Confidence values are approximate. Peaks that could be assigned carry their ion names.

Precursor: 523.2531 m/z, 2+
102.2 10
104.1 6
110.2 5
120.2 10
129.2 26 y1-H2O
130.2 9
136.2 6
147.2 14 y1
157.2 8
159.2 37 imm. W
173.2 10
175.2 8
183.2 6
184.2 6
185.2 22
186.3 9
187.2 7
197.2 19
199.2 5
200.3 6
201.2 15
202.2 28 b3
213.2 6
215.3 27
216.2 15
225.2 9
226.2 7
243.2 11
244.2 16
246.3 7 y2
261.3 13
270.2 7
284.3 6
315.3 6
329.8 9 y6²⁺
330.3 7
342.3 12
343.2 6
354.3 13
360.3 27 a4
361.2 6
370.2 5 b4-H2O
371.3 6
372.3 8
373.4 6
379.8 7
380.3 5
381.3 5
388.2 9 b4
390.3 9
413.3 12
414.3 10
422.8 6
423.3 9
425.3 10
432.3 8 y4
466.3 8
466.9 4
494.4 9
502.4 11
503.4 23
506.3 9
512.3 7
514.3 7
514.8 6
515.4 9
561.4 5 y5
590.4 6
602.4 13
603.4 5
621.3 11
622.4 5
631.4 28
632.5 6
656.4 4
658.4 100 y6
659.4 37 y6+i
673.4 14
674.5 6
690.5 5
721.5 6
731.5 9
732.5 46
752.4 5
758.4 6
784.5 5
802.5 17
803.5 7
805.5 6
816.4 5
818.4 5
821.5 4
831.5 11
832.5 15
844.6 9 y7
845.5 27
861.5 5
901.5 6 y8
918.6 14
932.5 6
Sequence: GSGWPEGEVK
Confidence: 99%
Modifications: none
Calculated mass: 1044.4876 Da
Explained intensity: 28%
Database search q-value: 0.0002
Protein match: Signal recognition particle 54 kDa protein (srp54, A9A214)
Protein positions: 402-411
Protein's organism: Nitrosopumilus maritimus

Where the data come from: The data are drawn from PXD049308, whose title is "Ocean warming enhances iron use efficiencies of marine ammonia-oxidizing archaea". The sample originates from Nitrosopumilus maritimus SCM1. Conditions of this sample: strain: SCM1; material: whole cells; medium: trace metal clean medium with 1 mM ammonia. Digestion was done with trypsin. The instrument was Orbitrap Fusion. Low-resolution MS/MS; allow 0.5 m/z on fragment masses.